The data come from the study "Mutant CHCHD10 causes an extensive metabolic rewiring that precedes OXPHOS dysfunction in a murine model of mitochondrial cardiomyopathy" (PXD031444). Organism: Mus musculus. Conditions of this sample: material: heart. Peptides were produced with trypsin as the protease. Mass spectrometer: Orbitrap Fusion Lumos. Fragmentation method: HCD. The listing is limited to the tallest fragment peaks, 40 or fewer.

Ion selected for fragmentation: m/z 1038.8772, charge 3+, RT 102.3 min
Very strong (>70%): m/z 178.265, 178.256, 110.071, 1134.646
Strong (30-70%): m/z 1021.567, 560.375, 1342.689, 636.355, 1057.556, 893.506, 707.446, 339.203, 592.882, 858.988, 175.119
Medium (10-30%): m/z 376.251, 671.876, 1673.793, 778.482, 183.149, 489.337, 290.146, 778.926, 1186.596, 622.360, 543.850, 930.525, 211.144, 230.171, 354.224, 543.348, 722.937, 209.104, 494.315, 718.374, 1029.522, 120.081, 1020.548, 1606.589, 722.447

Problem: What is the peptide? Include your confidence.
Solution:
1. [TMTpro]-AIAFADQLHAVDTDGVEPLESVLEDR | strong

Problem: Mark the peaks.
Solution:
| m/z | ion |
|---|---|
| 110.071 | immonium H |
| 120.081 | immonium F |
| 175.119 | y1 |
| 183.149 | internal PL-CO |
| 209.104 | internal HA |
| 211.144 | internal PL |
| 290.146 | y2 |
| 376.251 | b1 |
| 489.337 | b2 |
| 560.375 | b3 |
| 636.355 | b9²⁺ |
| 671.876 | b10²⁺ |
| 707.446 | b4 |
| 718.374 | y6 |
| 778.482 | b5 |
| 778.926 | b12²⁺ |
| 893.506 | b6 |
| 1021.567 | b7 |
| 1029.522 | b17²⁺ |
| 1057.556 | y9 |
| 1134.646 | b8 |
| 1186.596 | y10 |
| 1342.689 | y12 |
| 1673.793 | y15 |

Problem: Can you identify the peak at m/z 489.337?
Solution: m/z: 489.337 | Ion: b2 | Description: the first 2 residues (AI), charge 1+

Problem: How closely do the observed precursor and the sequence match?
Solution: Error in ppm: +8.2 (calculated m/z 1038.8687).

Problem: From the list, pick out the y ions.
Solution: y1, y2, y6, y9, y10, y12 and y15.